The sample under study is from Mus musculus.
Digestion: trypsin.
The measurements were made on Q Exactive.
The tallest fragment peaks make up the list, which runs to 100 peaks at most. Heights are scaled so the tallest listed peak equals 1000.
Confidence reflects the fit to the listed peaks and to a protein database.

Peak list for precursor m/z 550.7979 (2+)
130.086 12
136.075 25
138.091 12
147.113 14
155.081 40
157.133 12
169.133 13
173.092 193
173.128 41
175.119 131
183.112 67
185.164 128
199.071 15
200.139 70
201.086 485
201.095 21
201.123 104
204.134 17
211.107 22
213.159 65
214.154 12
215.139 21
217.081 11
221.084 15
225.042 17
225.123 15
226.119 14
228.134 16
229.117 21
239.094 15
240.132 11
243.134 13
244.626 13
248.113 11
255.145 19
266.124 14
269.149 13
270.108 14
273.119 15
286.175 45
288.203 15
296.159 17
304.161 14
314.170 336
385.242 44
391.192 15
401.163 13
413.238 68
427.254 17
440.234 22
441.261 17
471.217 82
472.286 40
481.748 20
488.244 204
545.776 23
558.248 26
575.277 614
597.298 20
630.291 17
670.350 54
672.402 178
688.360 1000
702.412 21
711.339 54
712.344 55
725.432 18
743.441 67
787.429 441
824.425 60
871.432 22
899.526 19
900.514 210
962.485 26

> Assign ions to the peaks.
mz,ion
175.119,y1
304.161,y2
391.192,y3
488.244,y4
575.277,y5
688.360,y6
787.429,y7
900.514,y8
201.086,b2
314.170,b3
413.238,b4
471.217,y4-NH3
558.248,y5-NH3
670.350,y6-H2O
296.159,b3-H2O
173.092,a2
286.175,a3
385.242,a4
173.128,IS-CO internal
183.112,IS-H2O internal
185.164,LV-CO internal
199.071,SE-H2O internal
201.123,IS internal
213.159,LV internal
215.139,EL-CO internal
217.081,SE internal
225.123,EL-H2O internal
243.134,EL internal
401.163,SPSE internal

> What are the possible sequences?
AELVISPSER, strong

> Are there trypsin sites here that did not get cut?
The peptide contains none.

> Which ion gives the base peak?
m/z 688.360 is due to y6, that is, the last 6 residues (ISPSER), charge 1+.

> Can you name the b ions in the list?
b2, b3 and b4.